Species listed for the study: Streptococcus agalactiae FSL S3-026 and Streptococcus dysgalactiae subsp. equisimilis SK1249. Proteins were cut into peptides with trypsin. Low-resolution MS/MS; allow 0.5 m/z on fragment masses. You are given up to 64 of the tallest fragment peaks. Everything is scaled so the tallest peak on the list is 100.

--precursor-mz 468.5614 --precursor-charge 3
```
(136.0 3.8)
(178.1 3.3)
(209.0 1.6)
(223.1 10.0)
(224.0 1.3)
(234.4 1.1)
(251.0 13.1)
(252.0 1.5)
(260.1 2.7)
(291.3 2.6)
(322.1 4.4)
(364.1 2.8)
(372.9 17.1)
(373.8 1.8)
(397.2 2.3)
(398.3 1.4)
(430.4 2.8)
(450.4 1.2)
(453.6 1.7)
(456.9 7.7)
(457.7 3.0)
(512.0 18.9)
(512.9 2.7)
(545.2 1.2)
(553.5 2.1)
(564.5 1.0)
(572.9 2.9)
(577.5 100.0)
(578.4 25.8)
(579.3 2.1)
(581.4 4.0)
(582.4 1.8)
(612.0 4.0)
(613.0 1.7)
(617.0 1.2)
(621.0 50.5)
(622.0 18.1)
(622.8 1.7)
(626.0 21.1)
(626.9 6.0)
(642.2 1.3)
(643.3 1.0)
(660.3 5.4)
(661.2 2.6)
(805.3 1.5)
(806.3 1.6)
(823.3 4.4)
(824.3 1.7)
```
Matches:
#1 YSMYDYLAHIK | confident
PTMs: none | Chemical formula: C66H94N14O18S | Monoisotopic mass: 1402.6591 Da | Mass error: +2.3 ppm | Explained intensity: 67% | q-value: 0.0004 | Species: Streptococcus agalactiae | Neutral mass: 1402.662 Da | Order not shown by the fragments: L7-A8, I10-K11
Assigned peaks:
| m/z | ion |
|---|---|
| 260.1 | y2 +IK |
| 397.2 | y3 +H |
| 581.4 | y5 +LA |
| 291.3 | y5++ |
| 372.9 | y6++ +Y |
| 430.4 | y7++ +D |
| 512.0 | y8++ +Y |
| 577.5 | y9++ +M |
| 621.0 | y10++ +S |
| 251.0 | b2 +YS |
| 660.3 | b5 +MYD |
| 823.3 | b6 +Y |
| 572.9 | b9++ +LAH |
| 612.0 | y10-H2O++ |
| 364.1 | b3-H2O |
| 223.1 | a2 |
| 582.4 | y5 M+1 |
| 661.2 | b5 M+1 |
| 824.3 | b6 M+1 |